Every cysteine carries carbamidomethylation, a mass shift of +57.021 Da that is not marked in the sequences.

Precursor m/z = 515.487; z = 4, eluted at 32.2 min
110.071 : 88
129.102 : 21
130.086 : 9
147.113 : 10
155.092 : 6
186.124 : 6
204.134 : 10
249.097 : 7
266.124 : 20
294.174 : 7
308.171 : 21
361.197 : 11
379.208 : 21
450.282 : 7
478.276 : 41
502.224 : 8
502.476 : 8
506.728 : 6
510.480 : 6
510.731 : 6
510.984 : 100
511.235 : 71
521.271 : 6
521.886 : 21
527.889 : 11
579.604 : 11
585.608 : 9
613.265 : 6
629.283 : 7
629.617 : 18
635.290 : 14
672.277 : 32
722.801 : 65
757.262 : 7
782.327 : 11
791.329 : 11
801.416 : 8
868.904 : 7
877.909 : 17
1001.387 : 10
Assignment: HQIVHTGERPHGCGECGK (90%)
Chemical formula: C83H131N31O27S2 | Theoretical neutral mass: 2057.9272 Da | Intensity explained: 78% | Cleavages seen: 8 of 17 | Protein: Zinc finger protein 792 (ZNF792, Q3KQV3) | Protein positions: 440-457 | Protein's organism: Homo sapiens | Measured neutral mass: 2057.919 Da | Order taken from the database: H1-Q2, G7-R9, P10-C16
Ions assigned:
147.11  y1
204.13  y2
1001.39  y9
672.28  y12^2
722.80  y13^2
791.33  y14^2
527.89  y14^3
266.12  b2
379.21  b3
478.28  b4
308.17  b5^2
129.10  y1-H2O
130.09  y1-NH3
186.12  y2-H2O
782.33  y14-H2O^2
249.10  b2-NH3
361.20  b3-H2O
521.27  b9-NH3^2
450.28  a4
510.98  precursor-H2O^4
511.24  precursor-NH3^4
110.07  H immonium

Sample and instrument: organism=Homo sapiens. MS/MS fragmentation: HCD.